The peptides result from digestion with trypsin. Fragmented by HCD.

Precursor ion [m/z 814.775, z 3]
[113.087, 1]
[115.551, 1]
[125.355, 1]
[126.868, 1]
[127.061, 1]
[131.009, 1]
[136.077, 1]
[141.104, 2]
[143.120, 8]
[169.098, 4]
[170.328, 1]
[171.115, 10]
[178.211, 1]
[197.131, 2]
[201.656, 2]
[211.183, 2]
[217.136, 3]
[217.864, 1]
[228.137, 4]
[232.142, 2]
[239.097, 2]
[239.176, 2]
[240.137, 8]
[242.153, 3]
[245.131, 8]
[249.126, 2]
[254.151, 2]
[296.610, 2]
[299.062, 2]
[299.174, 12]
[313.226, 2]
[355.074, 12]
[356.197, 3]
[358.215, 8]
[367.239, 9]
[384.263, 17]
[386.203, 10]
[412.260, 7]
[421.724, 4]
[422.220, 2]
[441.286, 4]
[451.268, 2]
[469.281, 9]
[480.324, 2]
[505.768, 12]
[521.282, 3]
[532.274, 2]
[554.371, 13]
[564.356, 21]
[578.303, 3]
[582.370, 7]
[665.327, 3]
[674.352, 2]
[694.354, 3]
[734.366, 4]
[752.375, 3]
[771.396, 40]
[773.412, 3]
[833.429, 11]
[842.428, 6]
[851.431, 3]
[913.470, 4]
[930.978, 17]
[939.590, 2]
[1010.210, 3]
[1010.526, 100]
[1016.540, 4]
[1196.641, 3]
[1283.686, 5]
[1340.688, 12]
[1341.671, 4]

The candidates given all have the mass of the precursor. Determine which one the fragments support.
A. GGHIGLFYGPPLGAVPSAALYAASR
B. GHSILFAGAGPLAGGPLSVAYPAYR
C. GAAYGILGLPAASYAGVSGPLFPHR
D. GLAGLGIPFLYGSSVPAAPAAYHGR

The answer is D. Looking at matched b and y ions, we get 1 for A, 0 for B, 1 for C and 18 for D.

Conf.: firm
Peak assignments: immonium Y at 136.077 | internal PA-28 at 141.104 | a2 at 143.120 | internal PA at 169.098 | b2 at 171.115 | internal VP at 197.131 | internal PF-28 at 217.136 | internal GLG at 228.137 | y2 at 232.142 | internal PAA at 240.137 | b3 at 242.153 | internal PF at 245.131 | b4 at 299.174 | internal IPF at 358.215 | a5 at 384.263 | y7^2+ at 386.203 | b5 at 412.260 | y8^2+ at 421.724 | a6 at 441.286 | b6-18 at 451.268 | b6 at 469.281 | y10^2+ at 505.768 | internal PFLY at 521.282 | y4 at 532.274 | a7 at 554.371 | b7-18 at 564.356 | internal PFLYG at 578.303 | b7 at 582.370 | y6 at 674.352 | y15^2+ at 752.375 | y7 at 771.396 | y8 at 842.428 | y9 at 913.470 | y18^2+ at 930.978 | y10 at 1010.526 | y12 at 1196.641 | y14 at 1340.688